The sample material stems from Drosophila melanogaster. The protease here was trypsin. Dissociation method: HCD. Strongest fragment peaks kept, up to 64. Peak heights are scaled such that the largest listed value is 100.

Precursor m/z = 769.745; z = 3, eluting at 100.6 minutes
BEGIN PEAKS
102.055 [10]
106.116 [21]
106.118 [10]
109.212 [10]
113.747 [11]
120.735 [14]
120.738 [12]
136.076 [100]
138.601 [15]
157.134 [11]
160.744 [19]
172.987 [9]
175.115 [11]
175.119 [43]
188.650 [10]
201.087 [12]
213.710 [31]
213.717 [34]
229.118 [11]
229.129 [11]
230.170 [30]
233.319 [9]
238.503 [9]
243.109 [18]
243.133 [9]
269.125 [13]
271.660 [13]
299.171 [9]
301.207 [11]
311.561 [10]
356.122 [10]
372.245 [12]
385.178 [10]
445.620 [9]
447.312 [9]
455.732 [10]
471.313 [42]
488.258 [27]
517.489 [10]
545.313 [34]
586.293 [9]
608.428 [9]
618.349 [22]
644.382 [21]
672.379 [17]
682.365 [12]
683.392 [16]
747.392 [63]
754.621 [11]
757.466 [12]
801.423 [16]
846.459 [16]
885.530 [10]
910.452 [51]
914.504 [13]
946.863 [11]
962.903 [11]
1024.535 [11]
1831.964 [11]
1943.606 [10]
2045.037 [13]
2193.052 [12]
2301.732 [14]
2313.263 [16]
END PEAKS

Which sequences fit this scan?
  [+229.1629]-AAVM[+15.9949]EYLAAEVLELAGNAAR (very strong, 99%)

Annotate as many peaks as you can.
Y immonium (136.076); b5 (747.392); b6 (910.452); y1 (175.119); b3 (471.313); cleaved tag (230.170); y5 (488.258); b4 (618.349); internal AGN (243.109); y7 (672.379); b6-CH4SO (846.459); y8 (801.423); b5-CH4SO (683.392); y9 (914.504); b18-NH3 (2045.037); b2 (372.245); y2-NH3 (229.129); b1 (301.207); E immonium (102.055)

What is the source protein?
Histone H2A (His2A, P84051), residues 52 to 71 (not unique: other genes encoding it, 1).